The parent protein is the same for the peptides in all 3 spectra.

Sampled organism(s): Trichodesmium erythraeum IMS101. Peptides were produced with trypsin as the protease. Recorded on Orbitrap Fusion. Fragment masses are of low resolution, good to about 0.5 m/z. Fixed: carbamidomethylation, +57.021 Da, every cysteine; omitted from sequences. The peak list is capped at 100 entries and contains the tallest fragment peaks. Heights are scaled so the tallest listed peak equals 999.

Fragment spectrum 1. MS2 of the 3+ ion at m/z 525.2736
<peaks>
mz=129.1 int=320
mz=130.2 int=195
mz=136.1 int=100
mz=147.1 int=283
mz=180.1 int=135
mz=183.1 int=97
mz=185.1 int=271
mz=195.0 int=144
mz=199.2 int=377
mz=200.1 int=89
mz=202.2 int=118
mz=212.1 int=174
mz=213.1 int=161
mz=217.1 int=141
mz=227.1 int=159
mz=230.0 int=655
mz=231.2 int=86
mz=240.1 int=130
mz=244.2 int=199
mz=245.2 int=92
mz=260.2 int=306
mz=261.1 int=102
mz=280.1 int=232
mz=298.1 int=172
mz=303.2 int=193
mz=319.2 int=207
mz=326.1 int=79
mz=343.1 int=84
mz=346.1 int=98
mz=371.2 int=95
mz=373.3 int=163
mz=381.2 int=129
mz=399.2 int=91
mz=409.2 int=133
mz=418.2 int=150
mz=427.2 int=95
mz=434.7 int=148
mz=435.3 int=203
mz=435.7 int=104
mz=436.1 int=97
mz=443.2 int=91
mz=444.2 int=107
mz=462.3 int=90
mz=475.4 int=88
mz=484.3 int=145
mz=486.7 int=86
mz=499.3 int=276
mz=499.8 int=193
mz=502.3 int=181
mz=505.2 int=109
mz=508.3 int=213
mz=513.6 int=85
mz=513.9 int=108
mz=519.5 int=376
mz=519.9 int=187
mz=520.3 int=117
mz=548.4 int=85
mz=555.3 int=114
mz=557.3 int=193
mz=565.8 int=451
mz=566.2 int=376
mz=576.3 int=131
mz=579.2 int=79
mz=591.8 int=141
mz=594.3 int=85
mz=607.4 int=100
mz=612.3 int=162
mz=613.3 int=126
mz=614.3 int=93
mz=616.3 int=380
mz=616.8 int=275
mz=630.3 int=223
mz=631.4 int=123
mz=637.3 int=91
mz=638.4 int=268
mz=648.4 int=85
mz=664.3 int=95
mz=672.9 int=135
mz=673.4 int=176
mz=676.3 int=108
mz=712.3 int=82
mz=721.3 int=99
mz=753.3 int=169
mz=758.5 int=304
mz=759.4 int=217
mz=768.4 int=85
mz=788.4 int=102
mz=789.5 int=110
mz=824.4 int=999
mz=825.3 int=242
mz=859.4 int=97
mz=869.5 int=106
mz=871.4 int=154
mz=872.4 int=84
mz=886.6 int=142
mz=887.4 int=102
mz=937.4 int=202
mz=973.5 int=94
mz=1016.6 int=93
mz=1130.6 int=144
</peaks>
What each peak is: y1+ +K = 147.1, y2+ +L = 260.2, y3+ +L = 373.3, y4+ +E = 502.3, y5+ +Q = 630.3, y6+ +K = 758.5, y7+ +Q = 886.6, y8++ +E = 508.3, y9+ +D = 1130.6, y9++ = 565.8, y10++ +T = 616.3, y11++ +L = 672.9, b2+ +DN = 230.0, b3+ +L = 343.1, b4+ +T = 444.2, y1-H2O+ = 129.1, y5-H2O+ = 612.3, b3-NH3+ = 326.1, b4-NH3+ = 427.2, prec-H2O+++ = 519.5, y7+ M+1 = 887.4
Possible sequences:
  DNLTDEQKQELLK - 99%

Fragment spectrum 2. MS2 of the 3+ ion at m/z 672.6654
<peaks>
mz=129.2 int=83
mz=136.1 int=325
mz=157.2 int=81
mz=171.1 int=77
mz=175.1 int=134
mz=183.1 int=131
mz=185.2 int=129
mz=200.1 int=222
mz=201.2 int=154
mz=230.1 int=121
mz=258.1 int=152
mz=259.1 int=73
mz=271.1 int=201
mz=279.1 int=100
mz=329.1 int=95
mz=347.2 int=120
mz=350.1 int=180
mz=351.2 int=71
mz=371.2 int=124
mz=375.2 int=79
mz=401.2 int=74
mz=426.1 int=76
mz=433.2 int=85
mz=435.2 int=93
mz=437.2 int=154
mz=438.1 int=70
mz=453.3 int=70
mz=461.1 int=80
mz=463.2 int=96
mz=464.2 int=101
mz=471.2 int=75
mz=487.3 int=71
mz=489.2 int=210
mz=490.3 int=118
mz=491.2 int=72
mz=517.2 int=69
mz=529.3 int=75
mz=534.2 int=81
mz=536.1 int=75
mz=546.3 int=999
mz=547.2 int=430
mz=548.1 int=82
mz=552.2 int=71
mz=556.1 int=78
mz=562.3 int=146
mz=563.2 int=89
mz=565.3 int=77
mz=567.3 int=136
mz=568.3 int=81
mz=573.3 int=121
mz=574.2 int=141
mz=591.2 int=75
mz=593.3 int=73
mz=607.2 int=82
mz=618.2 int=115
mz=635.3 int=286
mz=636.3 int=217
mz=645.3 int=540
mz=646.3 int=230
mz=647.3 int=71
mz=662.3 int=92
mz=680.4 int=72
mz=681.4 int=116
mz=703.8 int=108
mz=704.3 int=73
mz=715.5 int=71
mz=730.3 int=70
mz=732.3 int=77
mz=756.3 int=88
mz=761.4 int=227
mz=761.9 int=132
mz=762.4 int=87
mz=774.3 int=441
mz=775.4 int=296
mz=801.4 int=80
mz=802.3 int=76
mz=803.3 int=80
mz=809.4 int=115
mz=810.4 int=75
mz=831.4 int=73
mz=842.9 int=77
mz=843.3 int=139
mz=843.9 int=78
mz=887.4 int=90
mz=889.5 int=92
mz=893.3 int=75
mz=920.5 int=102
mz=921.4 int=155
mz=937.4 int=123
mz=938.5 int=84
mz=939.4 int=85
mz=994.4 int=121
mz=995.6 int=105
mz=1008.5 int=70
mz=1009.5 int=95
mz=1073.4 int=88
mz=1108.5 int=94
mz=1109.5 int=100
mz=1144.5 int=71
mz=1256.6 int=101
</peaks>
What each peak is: y1+ +R = 175.1, y3+ +SL = 375.2, y5+ +GG = 489.2, y6+ +G = 546.3, y7+ +V = 645.3, y8+ +E = 774.3, y9+ +Y = 937.4, y10+ +G = 994.4, y11+ +N = 1108.5, b2+ +AQ = 200.1, b3+ +A = 271.1, b6+ +YDL = 662.3, b7+ +V = 761.4, b18++ = 921.4, y5-H2O+ = 471.2, y6-NH3+ = 529.3, b2-NH3+ = 183.1, imm Y = 136.1, y6+ M+1 = 547.2, y7+ M+1 = 646.3, y9+ M+1 = 938.5
Possible sequences:
  AQAYDLVFNGYEVGGGSLR - 99%

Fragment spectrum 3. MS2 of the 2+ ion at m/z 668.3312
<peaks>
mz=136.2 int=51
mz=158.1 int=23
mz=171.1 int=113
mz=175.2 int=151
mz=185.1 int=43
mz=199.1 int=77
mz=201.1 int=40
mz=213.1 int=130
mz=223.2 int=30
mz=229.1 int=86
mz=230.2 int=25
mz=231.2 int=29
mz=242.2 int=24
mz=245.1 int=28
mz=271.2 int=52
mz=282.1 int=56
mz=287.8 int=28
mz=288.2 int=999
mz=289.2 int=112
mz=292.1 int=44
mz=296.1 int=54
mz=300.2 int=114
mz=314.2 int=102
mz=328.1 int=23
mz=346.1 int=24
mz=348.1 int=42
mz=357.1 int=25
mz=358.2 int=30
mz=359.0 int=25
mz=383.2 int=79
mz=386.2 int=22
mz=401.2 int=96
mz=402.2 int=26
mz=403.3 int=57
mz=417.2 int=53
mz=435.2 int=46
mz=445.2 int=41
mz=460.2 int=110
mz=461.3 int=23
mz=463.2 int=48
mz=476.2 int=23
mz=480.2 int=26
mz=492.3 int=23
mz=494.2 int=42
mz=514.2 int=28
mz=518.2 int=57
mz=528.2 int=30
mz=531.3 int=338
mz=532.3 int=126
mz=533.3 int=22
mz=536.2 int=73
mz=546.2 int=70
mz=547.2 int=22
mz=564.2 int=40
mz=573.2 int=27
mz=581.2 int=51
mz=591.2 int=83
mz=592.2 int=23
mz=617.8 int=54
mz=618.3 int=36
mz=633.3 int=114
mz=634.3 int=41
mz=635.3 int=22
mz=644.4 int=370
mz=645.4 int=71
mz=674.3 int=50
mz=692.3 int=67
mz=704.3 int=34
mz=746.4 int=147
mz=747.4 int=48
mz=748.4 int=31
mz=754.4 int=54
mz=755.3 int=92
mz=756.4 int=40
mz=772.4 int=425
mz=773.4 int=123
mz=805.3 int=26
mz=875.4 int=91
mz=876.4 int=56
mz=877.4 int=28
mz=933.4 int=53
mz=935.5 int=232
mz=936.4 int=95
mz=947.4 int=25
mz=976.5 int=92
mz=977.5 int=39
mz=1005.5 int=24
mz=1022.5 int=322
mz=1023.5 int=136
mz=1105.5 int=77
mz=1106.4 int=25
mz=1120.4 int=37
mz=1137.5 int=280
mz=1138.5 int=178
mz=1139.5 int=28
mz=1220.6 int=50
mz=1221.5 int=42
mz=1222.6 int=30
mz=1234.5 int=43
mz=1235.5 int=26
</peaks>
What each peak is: y1+ +R = 175.2, y2+ +I = 288.2, y3+ +D = 403.3, y4+ +G = 460.2, y5+ +A = 531.3, y6+ +I = 644.4, y7+ +Q = 772.4, y8+ +Y = 935.5, y9+ +S = 1022.5, y10+ +D = 1137.5, y11+ +P = 1234.5, b2+ +TP = 199.1, b3+ +D = 314.2, b4+ +S = 401.2, b5+ +Y = 564.2, b6+ +Q = 692.3, b7+ +I = 805.3, b8+ +A = 876.4, b9+ +G = 933.4, y1-NH3+ = 158.1, y2-NH3+ = 271.2, y3-NH3+ = 386.2, y5-NH3+ = 514.2, y7-H2O+ = 754.4, y7-NH3+ = 755.3, y9-NH3+ = 1005.5, b3-H2O+ = 296.1, b4-H2O+ = 383.2, b5-H2O+ = 546.2, b6-H2O+ = 674.3, a2+ = 171.1, a5+ = 536.2, imm Y = 136.2, b4+ M+1 = 402.2, y4+ M+1 = 461.3, y5+ M+1 = 532.3, b5-H2O+ M+1 = 547.2, y6+ M+1 = 645.4, y7-NH3+ M+1 = 756.4, y7+ M+1 = 773.4, b8+ M+1 = 877.4, y8+ M+1 = 936.4, y9+ M+1 = 1023.5, y10+ M+1 = 1138.5, y11+ M+1 = 1235.5
Possible sequences:
  TPDSYQIAGDIR - 99%

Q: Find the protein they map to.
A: Aspartate--tRNA(Asp/Asn) ligase (aspS, Q112K0).

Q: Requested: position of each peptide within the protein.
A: TPDSYQIAGDIR (54-65), DNLTDEQKQELLK (379-391), AQAYDLVFNGYEVGGGSLR (477-495).

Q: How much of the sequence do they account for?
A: The peptides cover 44 of the 595 residues, i.e. 7%.